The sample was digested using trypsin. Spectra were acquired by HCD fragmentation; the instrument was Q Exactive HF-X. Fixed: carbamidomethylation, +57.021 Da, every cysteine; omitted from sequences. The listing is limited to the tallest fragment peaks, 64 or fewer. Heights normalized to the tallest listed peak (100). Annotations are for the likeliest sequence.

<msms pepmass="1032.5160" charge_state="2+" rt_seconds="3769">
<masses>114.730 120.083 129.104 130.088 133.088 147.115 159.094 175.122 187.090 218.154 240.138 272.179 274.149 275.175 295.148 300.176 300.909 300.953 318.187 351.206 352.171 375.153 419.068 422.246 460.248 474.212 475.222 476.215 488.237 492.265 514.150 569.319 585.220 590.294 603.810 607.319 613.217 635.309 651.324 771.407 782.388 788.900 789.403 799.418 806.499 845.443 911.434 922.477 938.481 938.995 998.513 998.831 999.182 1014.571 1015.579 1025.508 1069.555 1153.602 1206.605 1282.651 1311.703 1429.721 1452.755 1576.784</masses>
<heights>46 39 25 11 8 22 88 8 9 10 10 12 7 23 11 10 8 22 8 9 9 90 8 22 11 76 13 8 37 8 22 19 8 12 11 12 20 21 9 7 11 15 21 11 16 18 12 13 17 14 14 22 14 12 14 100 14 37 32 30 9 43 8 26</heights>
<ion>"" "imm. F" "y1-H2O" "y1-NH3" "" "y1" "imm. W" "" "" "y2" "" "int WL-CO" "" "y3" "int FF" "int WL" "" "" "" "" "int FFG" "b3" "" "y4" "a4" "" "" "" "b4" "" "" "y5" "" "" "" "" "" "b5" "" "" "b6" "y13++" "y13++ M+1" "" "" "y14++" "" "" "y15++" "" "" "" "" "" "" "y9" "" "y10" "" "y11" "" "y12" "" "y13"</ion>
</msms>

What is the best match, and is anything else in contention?
GMWLFFEKPETEFFGAK
Certainty: 99%